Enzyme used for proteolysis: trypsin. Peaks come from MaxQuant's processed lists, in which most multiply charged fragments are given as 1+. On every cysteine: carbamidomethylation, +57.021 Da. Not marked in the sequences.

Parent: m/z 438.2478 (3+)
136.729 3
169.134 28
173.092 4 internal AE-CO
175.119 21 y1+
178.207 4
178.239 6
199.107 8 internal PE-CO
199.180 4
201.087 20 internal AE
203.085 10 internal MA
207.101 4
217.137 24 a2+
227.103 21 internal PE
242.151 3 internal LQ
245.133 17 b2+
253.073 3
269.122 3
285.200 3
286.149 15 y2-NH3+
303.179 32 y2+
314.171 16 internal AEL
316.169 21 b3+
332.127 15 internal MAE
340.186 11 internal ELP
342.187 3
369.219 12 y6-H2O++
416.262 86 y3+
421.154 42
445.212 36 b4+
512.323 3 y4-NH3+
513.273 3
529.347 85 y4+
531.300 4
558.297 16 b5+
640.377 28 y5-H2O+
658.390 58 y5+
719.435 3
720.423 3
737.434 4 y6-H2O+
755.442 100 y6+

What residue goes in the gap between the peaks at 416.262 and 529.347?
The residue mass of leucine or isoleucine (L/I) is 113.084, which matches the gap of 113.085.

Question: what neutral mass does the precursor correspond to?
With 1.00728 as the proton mass, (m/z − 1.00728) × 3 = 1311.722 Da.

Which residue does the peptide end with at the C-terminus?
R (arginine).

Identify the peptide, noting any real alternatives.
LMAELPELLQR [99%]

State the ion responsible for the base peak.
Ion: y6+. m/z: 755.442. Corresponds to the last 6 residues (PELLQR), charge 1+.